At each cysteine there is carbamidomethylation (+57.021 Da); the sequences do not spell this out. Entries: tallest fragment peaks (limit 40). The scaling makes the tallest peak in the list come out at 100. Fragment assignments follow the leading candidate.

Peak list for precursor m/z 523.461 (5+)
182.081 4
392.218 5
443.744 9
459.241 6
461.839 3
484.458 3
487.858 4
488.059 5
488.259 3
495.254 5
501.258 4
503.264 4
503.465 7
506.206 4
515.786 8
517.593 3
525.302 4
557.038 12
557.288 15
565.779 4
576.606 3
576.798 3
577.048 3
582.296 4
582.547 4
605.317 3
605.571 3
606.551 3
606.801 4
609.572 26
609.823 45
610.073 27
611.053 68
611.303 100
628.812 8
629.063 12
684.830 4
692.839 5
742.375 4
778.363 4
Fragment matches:
y8++: 443.744
b15+++: 495.254
y9++: 501.258
b11++: 557.288
y10++: 565.779
b17+++: 576.606
y11-NH3++: 606.801
b14++: 692.839
b15++: 742.375
Match: TADAAAACKRPAAEVEDAKTM[Oxidation]IAVH
Certainty: uncertain
Observed mass: 2612.269 Da

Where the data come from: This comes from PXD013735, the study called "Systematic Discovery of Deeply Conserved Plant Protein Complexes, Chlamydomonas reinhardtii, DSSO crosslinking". The biological source of the sample is Chlamydomonas reinhardtii. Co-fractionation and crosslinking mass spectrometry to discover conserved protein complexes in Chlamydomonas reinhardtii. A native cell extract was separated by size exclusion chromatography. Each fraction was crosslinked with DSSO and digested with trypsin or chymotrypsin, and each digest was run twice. The digestion used chymotrypsin. Instrument: Orbitrap Fusion Lumos, CID.